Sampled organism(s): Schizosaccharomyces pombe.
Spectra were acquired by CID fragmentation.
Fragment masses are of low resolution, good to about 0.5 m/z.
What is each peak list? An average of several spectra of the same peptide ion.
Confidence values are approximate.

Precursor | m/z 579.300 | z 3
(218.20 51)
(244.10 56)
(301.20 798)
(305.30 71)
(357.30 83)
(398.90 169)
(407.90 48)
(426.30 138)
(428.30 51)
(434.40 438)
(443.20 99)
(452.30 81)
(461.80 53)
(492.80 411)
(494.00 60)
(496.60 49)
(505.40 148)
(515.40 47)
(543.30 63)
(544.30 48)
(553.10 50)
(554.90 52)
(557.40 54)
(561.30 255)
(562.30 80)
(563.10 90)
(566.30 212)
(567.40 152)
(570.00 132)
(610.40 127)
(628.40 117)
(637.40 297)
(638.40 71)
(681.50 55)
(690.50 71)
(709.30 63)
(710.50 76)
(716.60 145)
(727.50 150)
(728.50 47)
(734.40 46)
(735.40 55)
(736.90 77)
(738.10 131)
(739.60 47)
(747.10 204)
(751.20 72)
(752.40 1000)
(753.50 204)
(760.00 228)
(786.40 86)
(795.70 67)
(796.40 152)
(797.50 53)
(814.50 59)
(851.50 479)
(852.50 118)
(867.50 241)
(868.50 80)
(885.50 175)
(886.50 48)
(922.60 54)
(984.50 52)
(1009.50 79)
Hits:
#1 NELASIVSAVDANFSAK | almost certain
PTMs: none | Formula: C75H122N20O27 | Taxon: Schizosaccharomyces pombe
Ion assignments: y2 at 218.20, b2 at 244.10, y3 at 305.30, b3 at 357.30, b8-H2O^2 at 398.90, b8^2 at 407.90, y8^2 at 426.30, b4 at 428.30, b9-H2O^2 at 434.40, b9^2 at 443.20, y4 at 452.30, y9^2 at 461.80, b10^2 at 492.80, y10^2 at 505.40, b5 at 515.40, y11^2 at 554.90, y5 at 566.30, b6-H2O at 610.40, b6 at 628.40, y6 at 637.40, y6+i at 638.40, y14^2 at 690.50, b7-NH3 at 710.50, b14^2 at 716.60, b7 at 727.50, b7+i at 728.50, y7-H2O at 734.40, y7-NH3 at 735.40, y15-H2O^2 at 738.10, y15^2 at 747.10, y7 at 752.40, y7+i at 753.50, b15^2 at 760.00, b16-H2O^2 at 786.40, b8 at 814.50, y8 at 851.50, y8+i at 852.50, b9-H2O at 867.50, b9 at 885.50, b9+i at 886.50, y9 at 922.60, b10 at 984.50, y10 at 1009.50